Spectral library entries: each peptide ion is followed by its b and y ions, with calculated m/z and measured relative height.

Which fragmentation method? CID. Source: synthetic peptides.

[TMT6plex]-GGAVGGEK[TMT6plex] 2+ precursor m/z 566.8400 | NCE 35
287.1917 (0.10) "b1";
344.2131 (0.16) "b2";
359.7185 (0.03) "y5(2+)";
376.2757 (0.62) "y1";
415.2502 (0.58) "b3";
505.3183 (0.10) "y2";
514.3187 (0.63) "b4";
562.3398 (0.08) "y3";
571.3401 (0.05) "b5";
619.3613 (1.00) "y4";
628.3616 (0.11) "b6";
718.4297 (0.43) "y5";
757.4042 (0.49) "b7";
789.4668 (0.12) "y6";
846.4882 (0.17) "y7"

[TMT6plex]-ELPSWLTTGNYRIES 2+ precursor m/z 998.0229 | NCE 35
359.2128 (0.35) "b1";
472.2969 (0.42) "b2";
504.2776 (0.02) "y4";
569.3496 (0.05) "b3";
656.3817 (0.09) "b4";
667.3409 (0.04) "y5";
762.3781 (0.02) "y13(2+)";
781.3839 (0.04) "y6";
818.9201 (0.02) "y14(2+)";
824.4382 (0.36) "b12(2+)";
838.4053 (0.11) "y7";
842.4610 (0.18) "b5";
880.9803 (0.08) "b13(2+)";
939.4531 (0.15) "y8";
945.5016 (1.00) "b14(2+)";
955.5450 (0.26) "b6";
1040.5007 (0.24) "y9";
1056.5928 (0.10) "b7";
1153.5848 (0.20) "y10";
1157.6404 (0.05) "b8";
1214.6619 (0.03) "b9";
1328.7048 (0.06) "b10";
1339.6641 (0.09) "y11";
1426.6962 (0.08) "y12";
1491.7681 (0.03) "b11";
1523.7489 (0.97) "y13";
1636.8330 (0.20) "y14"

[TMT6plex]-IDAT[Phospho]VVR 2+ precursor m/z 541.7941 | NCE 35
175.1190 (0.44) "y1";
274.1874 (0.24) "y2";
313.1571 (0.18) "y5(2+)";
343.2543 (0.22) "b1";
373.2558 (0.55) "y3";
458.2812 (1.00) "b2";
529.3184 (0.54) "b3";
554.2698 (0.05) "y4";
625.3069 (0.48) "y5";
710.3323 (0.17) "b4";
740.3339 (0.10) "y6";
809.4008 (0.15) "b5";
908.4692 (0.40) "b6"

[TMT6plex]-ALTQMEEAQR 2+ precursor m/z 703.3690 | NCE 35
301.2073 (0.53) "b1";
303.1775 (0.04) "y2";
374.2146 (0.67) "y3";
414.2914 (0.52) "b2";
503.2572 (0.75) "y4";
515.3391 (0.31) "b3";
553.2690 (0.02) "y9(2+)";
632.2998 (0.16) "y5";
643.3976 (0.60) "b4";
763.3403 (0.28) "y6";
774.4381 (0.41) "b5";
891.3989 (0.26) "y7";
903.4807 (0.86) "b6";
992.4466 (0.75) "y8";
1032.5233 (1.00) "b7";
1103.5604 (0.44) "b8";
1105.5306 (0.66) "y9";
1231.6190 (0.42) "b9"

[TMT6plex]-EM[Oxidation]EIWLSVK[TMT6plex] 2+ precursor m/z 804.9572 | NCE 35
376.2757 (1.00) "y1";
562.3762 (1.00) "y3";
635.2908 (0.33) "b3";
675.4603 (0.67) "y4";
748.3749 (0.67) "b4";
861.5396 (1.00) "y5";
934.4542 (0.33) "b5";
974.6236 (0.67) "y6";
1047.5382 (0.67) "b6"

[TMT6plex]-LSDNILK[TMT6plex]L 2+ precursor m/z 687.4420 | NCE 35
343.2543 (0.25) "b1";
415.2891 (0.03) "y5(2+)";
430.2863 (0.08) "b2";
489.3598 (0.26) "y2";
545.3132 (1.00) "b3";
602.4438 (0.30) "y3";
621.8947 (0.99) "b7(2+)";
659.3562 (0.26) "b4";
715.5280 (0.09) "y4";
772.4402 (0.22) "b5";
829.5709 (0.88) "y5";
885.5243 (0.20) "b6";
944.5978 (0.11) "y6";
1031.6299 (0.53) "y7"

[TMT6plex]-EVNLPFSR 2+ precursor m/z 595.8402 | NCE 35
175.1190 (0.06) "y1";
262.1510 (0.03) "y2";
359.2128 (0.32) "b1";
458.2812 (0.24) "b2";
506.2722 (0.27) "y4";
572.3242 (0.57) "b3";
619.3562 (0.11) "y5";
685.4082 (1.00) "b4";
733.3992 (0.26) "y6";
782.4610 (0.03) "b5";
832.4676 (0.38) "y7";
929.5294 (0.21) "b6";
1016.5614 (0.21) "b7"

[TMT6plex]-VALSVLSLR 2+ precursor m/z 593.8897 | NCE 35
175.1190 (0.08) "y1";
288.2030 (0.03) "y2";
329.2386 (0.32) "b1";
375.2350 (0.05) "y3";
400.2757 (0.27) "b2";
488.3191 (0.06) "y4";
513.3598 (0.24) "b3";
587.3875 (0.05) "y5";
600.3918 (0.21) "b4";
674.4196 (0.30) "y6";
699.4603 (0.45) "b5";
787.5036 (0.29) "y7";
812.5443 (0.42) "b6";
858.5407 (1.00) "y8";
899.5764 (0.30) "b7";
1012.6604 (0.05) "b8"

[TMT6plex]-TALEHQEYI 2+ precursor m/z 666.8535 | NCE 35
295.1652 (0.01) "y2";
391.2239 (0.06) "b5(2+)";
402.2550 (0.01) "b2";
455.2532 (0.28) "b6(2+)";
515.3391 (0.03) "b3";
519.7745 (0.73) "b7(2+)";
552.2664 (0.02) "y4";
601.3062 (1.00) "b8(2+)";
644.3817 (0.16) "b4";
689.3253 (0.04) "y5";
781.4406 (0.17) "b5";
909.4991 (0.05) "b6";
1038.5417 (0.02) "b7"